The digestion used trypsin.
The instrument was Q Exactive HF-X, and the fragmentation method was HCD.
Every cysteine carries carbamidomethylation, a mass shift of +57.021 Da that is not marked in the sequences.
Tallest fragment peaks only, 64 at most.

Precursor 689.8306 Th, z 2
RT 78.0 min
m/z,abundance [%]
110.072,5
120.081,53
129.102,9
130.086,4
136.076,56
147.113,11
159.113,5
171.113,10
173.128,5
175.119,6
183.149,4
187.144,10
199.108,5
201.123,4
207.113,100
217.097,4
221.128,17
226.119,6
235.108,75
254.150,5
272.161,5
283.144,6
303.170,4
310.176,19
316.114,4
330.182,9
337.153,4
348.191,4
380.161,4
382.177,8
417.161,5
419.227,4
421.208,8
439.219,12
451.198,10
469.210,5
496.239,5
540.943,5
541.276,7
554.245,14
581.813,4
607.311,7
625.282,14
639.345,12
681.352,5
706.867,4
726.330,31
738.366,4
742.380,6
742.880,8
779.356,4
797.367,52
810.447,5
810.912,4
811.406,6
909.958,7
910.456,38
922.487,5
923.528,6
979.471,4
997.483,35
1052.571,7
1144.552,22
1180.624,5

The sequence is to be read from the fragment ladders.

The precursor ion at m/z 689.8306 carries charge 2+, so its neutral mass is 1377.647 Da.

y ladder (C-terminus first), start = water + proton (19.018):
y1 147.113: +128.095 = K
y2 310.176: +163.063 = Y
y3 439.219: +129.043 = E
y4 554.245: +115.026 = D
y5 625.282: +71.037 = A
y6 726.330: +101.048 = T
y7 797.367: +71.037 = A
y8 910.456: +113.089 = L/I
y9 997.483: +87.027 = S
y10 1144.552: +147.069 = F
Delta (MH+ - last y): 234.10 = a gap that may be A + Y, or F + S, or H + P (this step gives no order)

Take a proton (1.007) as the start and read the b series from the N-terminus:
b2 235.108: +234.101 = a gap that may be A + Y, or F + S, or H + P (this step gives no order)
b3 382.177: +147.069 = F
b4 469.210: +87.033 = S

These steps get as far as [gap 234.101]FSLATADEYK, leaving the gaps open. L stands for leucine or isoleucine, which have the same mass.

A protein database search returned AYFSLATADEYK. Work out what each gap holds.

234.101: AY, 234.100 by calculation
The peptide's calculated mass is 1377.645 Da.

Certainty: 0.99
Interpreted peaks: a2 = 207.113, b2 = 235.108, immonium Y = 136.076, immonium F = 120.081, y7 = 797.367, y8 = 910.456, y9 = 997.483, y6 = 726.330, y10 = 1144.552, y2 = 310.176, y5 = 625.282, y4 = 554.245, y3 = 439.219, y1 = 147.113, b4-18 = 451.198, int(FSL-18) = 330.182, y1-18 = 129.102, b3 = 382.177, y3-18 = 421.208, int(SL-28) = 173.128, int(TADE) = 417.161, int(SLA-18) = 254.150, b4 = 469.210, int(SLA) = 272.161, b2-18 = 217.097, y7-18 = 779.356, y1-17 = 130.086, int(SL) = 201.123, y9-18 = 979.471, int(FSLA) = 419.227, int(ADE) = 316.114, int(FSL) = 348.191